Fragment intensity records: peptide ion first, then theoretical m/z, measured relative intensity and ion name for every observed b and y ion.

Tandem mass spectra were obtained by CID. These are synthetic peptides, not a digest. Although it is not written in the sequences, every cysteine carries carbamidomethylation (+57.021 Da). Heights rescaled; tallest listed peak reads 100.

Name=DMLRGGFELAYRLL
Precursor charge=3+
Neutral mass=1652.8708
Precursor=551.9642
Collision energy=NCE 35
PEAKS
m=245.19 i=5 (y2)
m=247.07 i=3 (b2)
m=318.20 i=6 (y5 2+)
m=360.16 i=1 (b3)
m=374.74 i=21 (y6 2+)
m=389.19 i=2 (b7 2+)
m=401.29 i=13 (y3)
m=439.26 i=7 (y7 2+)
m=453.71 i=26 (b8 2+)
m=510.25 i=63 (b9 2+)
m=512.79 i=2 (y8 2+)
m=516.26 i=4 (b4)
m=564.35 i=100 (y4)
m=627.30 i=11 (b11 2+)
m=635.39 i=60 (y5)
m=647.87 i=4 (y11 2+)
m=704.41 i=19 (y12 2+)
m=705.35 i=43 (b12 2+)
m=748.47 i=14 (y6)
m=761.90 i=43 (b13 2+)
m=777.37 i=4 (b7)
m=877.51 i=1 (y7)
m=906.41 i=24 (b8)
m=1019.50 i=5 (b9)
m=1090.54 i=1 (b10)

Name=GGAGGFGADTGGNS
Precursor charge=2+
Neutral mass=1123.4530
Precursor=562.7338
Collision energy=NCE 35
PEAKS
m=186.09 i=9 (b3)
m=220.09 i=5 (y2)
m=243.11 i=11 (b4)
m=277.11 i=7 (y3)
m=300.13 i=18 (b5)
m=334.14 i=18 (y4)
m=435.18 i=50 (y5)
m=447.20 i=86 (b6)
m=504.22 i=18 (b7)
m=550.21 i=39 (y6)
m=575.26 i=48 (b8)
m=621.25 i=18 (y7)
m=678.27 i=100 (y8)
m=690.28 i=70 (b9)
m=791.33 i=43 (b10)
m=825.34 i=18 (y9)
m=848.35 i=34 (b11)
m=882.36 i=18 (y10)
m=905.37 i=20 (b12)
m=939.38 i=25 (y11)
m=1019.42 i=39 (b13)

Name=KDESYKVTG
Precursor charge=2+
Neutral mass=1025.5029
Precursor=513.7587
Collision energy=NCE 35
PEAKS
m=177.09 i=32 (y2)
m=244.13 i=10 (b2)
m=276.16 i=10 (y3)
m=312.14 i=1 (b5 2+)
m=327.68 i=6 (y6 2+)
m=373.17 i=10 (b3)
m=376.18 i=1 (b6 2+)
m=392.20 i=3 (y7 2+)
m=404.25 i=13 (y4)
m=425.72 i=56 (b7 2+)
m=449.71 i=7 (y8 2+)
m=460.20 i=18 (b4)
m=476.24 i=69 (b8 2+)
m=567.31 i=9 (y5)
m=623.27 i=31 (b5)
m=654.35 i=26 (y6)
m=751.36 i=62 (b6)
m=783.39 i=35 (y7)
m=850.43 i=63 (b7)
m=898.42 i=100 (y8)

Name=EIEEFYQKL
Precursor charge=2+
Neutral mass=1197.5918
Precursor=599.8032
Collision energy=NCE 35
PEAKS
m=243.13 i=11 (b2)
m=260.20 i=34 (y2)
m=372.18 i=5 (b3)
m=388.26 i=17 (y3)
m=414.22 i=2 (y6 2+)
m=478.74 i=13 (y7 2+)
m=501.22 i=5 (b4)
m=534.26 i=100 (b8 2+)
m=535.28 i=9 (y8 2+)
m=551.32 i=49 (y4)
m=648.29 i=10 (b5)
m=698.39 i=33 (y5)
m=811.35 i=8 (b6)
m=827.43 i=22 (y6)
m=939.41 i=18 (b7)
m=956.47 i=28 (y7)
m=1067.50 i=13 (b8)
m=1069.56 i=8 (y8)

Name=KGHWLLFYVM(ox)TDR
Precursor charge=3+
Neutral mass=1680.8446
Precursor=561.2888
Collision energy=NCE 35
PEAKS
m=175.12 i=8 (y1)
m=269.62 i=3 (y4 2+)
m=290.15 i=5 (y2)
m=311.68 i=6 (b5 2+)
m=319.15 i=11 (y5 2+)
m=323.18 i=6 (b3)
m=368.22 i=26 (b6 2+)
m=391.19 i=28 (y3)
m=400.68 i=17 (y6 2+)
m=441.75 i=62 (b7 2+)
m=474.22 i=38 (y7 2+)
m=509.26 i=23 (b4)
m=523.28 i=92 (b8 2+)
m=530.76 i=34 (y8 2+)
m=538.23 i=100 (y4)
m=572.82 i=20 (b9 2+)
m=587.30 i=3 (y9 2+)
m=622.35 i=14 (b5)
m=637.30 i=54 (y5)
m=646.34 i=26 (b10 2+)
m=680.34 i=8 (y10 2+)
m=696.86 i=8 (b11 2+)
m=735.43 i=25 (b6)
m=748.87 i=6 (y11 2+)
m=754.37 i=11 (b12 2+)
m=777.38 i=6 (y12 2+)
m=800.36 i=34 (y6)
m=882.50 i=18 (b7)
m=947.43 i=17 (y7)
m=1045.56 i=11 (b8)
m=1060.51 i=2 (y8)
m=1144.63 i=3 (b9)

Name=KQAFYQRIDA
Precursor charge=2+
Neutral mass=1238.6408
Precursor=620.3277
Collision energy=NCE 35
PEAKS
m=205.08 i=4 (y2)
m=257.16 i=5 (b2)
m=301.67 i=1 (y5 2+)
m=318.17 i=1 (y3)
m=328.20 i=10 (b3)
m=383.70 i=1 (b6 2+)
m=456.73 i=4 (y7 2+)
m=461.75 i=14 (b7 2+)
m=474.27 i=18 (y4)
m=475.27 i=13 (b4)
m=492.25 i=4 (y8 2+)
m=518.29 i=34 (b8 2+)
m=556.28 i=33 (y9 2+)
m=575.80 i=78 (b9 2+)
m=602.33 i=100 (y5)
m=638.33 i=8 (b5)
m=765.39 i=35 (y6)
m=766.39 i=20 (b6)
m=912.46 i=40 (y7)
m=922.49 i=2 (b7)
m=983.49 i=94 (y8)
m=1035.57 i=2 (b8)
m=1111.55 i=69 (y9)

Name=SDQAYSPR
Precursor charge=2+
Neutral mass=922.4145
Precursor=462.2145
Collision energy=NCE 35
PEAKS
m=175.12 i=6 (y1)
m=203.07 i=12 (b2)
m=261.64 i=1 (y4 2+)
m=272.17 i=29 (y2)
m=331.12 i=27 (b3)
m=359.20 i=97 (y3)
m=361.19 i=82 (y6 2+)
m=402.16 i=79 (b4)
m=418.70 i=13 (y7 2+)
m=522.27 i=100 (y4)
m=565.23 i=58 (b5)
m=593.30 i=84 (y5)
m=652.26 i=17 (b6)
m=721.36 i=28 (y6)
m=749.31 i=9 (b7)
m=836.39 i=1 (y7)